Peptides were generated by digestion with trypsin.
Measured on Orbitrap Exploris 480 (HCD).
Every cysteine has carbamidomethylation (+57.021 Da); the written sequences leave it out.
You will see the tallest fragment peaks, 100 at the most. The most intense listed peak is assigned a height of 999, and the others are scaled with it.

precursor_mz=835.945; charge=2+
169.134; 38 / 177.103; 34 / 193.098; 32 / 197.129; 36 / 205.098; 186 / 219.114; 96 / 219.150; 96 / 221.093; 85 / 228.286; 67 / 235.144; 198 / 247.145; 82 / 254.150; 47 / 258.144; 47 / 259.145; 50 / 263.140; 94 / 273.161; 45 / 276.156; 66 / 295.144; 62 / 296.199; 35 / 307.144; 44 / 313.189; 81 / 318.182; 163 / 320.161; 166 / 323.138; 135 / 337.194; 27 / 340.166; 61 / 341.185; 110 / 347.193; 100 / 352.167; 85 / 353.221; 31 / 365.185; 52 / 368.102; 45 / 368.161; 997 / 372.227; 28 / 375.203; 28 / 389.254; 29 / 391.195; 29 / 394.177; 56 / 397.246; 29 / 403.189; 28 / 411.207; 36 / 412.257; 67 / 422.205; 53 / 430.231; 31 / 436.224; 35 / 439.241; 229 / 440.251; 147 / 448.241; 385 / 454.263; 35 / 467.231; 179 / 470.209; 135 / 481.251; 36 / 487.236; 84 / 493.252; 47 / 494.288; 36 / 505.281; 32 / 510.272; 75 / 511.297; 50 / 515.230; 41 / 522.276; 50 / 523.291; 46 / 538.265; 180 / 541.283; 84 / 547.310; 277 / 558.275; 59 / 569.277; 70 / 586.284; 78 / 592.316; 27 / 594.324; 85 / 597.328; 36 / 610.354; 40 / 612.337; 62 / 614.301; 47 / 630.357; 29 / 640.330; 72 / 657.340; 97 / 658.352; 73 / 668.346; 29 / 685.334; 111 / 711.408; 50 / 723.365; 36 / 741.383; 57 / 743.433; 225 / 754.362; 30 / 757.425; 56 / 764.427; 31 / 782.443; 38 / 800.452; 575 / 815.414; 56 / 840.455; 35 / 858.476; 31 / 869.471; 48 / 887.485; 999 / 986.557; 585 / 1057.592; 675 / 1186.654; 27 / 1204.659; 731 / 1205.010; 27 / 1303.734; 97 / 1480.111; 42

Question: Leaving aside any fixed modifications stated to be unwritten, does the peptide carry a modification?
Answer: No, there is none to report.

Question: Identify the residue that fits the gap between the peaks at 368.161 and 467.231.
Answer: Between the peaks lies a gap of 99.070, matching valine (V), for which the residue mass is 99.068.

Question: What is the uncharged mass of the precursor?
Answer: It comes to 1669.875 Da, via (m/z − 1.00728) × 2.

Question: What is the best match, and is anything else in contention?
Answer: FGYVFAVSGPVVTAEK
Estimated confidence: 99%
Other contenders: -

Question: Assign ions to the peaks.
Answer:
169.134 → internal PV-CO
177.103 → a2
193.098 → internal GY-CO
197.129 → internal PV
205.098 → b2
219.114 → internal FA
219.150 → internal VF-CO
221.093 → internal GY
235.144 → internal YV-CO
247.145 → internal VF
254.150 → internal GPV
258.144 → y2-H2O
263.140 → internal YV
276.156 → y2
296.199 → internal PVV
318.182 → internal VFA
320.161 → internal GYV
340.166 → a3
341.185 → internal VSGP
347.193 → y3
353.221 → internal GPVV
368.161 → b3
397.246 → internal PVVT
430.231 → y4-H2O
448.241 → y4
467.231 → b4
547.310 → y5
594.324 → y12-NH3 2+
597.328 → internal PVVTAE
614.301 → b5
657.340 → a6
685.334 → b6
743.433 → y7
782.443 → y8-H2O
800.452 → y8
869.471 → y9-H2O
887.485 → y9
986.557 → y10
1057.592 → y11
1186.654 → y12-H2O
1204.659 → y12
1303.734 → y13